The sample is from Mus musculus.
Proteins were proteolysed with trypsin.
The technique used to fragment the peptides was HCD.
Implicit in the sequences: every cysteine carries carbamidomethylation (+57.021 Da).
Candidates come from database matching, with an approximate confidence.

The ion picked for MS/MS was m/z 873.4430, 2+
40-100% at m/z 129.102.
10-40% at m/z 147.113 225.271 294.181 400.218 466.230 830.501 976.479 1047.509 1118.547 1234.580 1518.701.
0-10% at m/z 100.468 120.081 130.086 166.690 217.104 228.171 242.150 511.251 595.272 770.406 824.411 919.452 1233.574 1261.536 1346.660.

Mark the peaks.
147.113 -> y1, 294.181 -> y2, 466.230 -> y4, 595.272 -> y5, 919.452 -> y8, 976.479 -> y9, 1047.509 -> y10, 1118.547 -> y11, 1233.574 -> y12, 1346.660 -> y13, 1518.701 -> y15, 228.171 -> b2, 400.218 -> b4, 770.406 -> b8, 129.102 -> y1-H2O, 130.086 -> y1-NH3, 511.251 -> b11-NH3^2, 120.081 -> immonium F

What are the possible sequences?
1. VKGDLDAAGPNLEGDFK	secure

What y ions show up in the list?
y1, y2, y4, y5, y8, y9, y10, y11, y12, y13 and y15.